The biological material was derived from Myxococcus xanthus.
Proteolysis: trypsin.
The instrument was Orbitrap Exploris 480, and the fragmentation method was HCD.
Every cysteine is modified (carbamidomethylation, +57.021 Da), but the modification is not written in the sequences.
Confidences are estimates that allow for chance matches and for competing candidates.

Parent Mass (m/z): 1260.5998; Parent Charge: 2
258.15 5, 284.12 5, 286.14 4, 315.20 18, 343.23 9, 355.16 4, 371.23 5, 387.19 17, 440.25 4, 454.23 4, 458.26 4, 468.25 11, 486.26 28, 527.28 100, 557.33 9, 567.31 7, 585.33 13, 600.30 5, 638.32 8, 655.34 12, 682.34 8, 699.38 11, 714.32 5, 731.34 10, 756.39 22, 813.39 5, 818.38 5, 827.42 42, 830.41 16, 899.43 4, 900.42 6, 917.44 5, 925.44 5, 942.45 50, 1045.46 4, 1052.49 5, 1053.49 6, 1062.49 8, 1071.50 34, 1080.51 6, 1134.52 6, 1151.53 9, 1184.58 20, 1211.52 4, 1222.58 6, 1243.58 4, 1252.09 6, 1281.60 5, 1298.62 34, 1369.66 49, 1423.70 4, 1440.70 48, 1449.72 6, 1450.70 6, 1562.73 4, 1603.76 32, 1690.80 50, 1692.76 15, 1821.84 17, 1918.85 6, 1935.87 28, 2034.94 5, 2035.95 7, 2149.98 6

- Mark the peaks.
  b3 258.15; PDA internal 284.12; GLD internal 286.14; y3 315.20; a4 343.23; b4 371.23; TGLD internal 387.19; a5 458.26; b5-H2O 468.25; b5 486.26; y5 527.28; a6 557.33; b6-H2O 567.31; b6 585.33; y6-NH3 638.32; y6 655.34; b7-NH3 682.34; y7 756.39; b8-NH3 813.39; y8 827.42; b8 830.41; b9-H2O 899.43; b9-NH3 900.42; b9 917.44; y9-NH3 925.44; y9 942.45; y10-H2O 1053.49; b10-H2O 1062.49; y10 1071.50; b10 1080.51; b11-NH3 1134.52; b11 1151.53; y11 1184.58; b12 1222.58; parent-NH3^2 1252.09; y12-NH3 1281.60; y12 1298.62; y13 1369.66; y14 1440.70; b14 1449.72; y15 1603.76; y16 1690.80; y17 1821.84; y18-NH3 1918.85; y18 1935.87; y19 2034.94; y19 isotope 2035.95; y20 2149.98

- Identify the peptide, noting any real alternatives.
  VTGLDVNMSYAANLEN(deam)ATQPDAPK (almost certain, 99%)

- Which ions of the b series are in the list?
  b3, b4, b5, b6, b8, b9, b10, b11, b12 and b14.